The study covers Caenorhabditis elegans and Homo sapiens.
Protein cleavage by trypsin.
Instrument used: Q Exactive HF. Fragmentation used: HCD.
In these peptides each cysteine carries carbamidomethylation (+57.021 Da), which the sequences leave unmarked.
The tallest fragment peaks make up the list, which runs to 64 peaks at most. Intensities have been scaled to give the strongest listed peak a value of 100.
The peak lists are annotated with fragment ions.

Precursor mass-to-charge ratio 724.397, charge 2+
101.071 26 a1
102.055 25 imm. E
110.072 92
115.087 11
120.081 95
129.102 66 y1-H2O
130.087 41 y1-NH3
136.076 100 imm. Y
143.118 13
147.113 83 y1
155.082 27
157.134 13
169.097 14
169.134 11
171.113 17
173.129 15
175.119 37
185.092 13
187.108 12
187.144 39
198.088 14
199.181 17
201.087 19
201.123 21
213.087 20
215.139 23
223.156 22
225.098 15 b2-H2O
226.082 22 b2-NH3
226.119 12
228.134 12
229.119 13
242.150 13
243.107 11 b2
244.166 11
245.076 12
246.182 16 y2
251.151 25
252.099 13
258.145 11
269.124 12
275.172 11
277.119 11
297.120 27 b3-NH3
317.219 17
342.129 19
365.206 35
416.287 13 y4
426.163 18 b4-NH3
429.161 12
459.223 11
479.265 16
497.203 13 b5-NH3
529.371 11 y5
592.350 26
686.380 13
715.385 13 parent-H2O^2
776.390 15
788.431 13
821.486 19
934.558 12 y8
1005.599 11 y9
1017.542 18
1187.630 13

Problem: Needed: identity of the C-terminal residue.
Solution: K, lysine.

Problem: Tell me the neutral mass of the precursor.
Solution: 1446.779 Da, obtained as 2 × (m/z − 1.00728).

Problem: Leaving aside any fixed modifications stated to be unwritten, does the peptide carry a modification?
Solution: No, there is none to report.

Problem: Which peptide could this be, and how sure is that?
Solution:
- QNAEALYELGIVK (0.99)

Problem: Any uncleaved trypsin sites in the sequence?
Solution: No site was missed.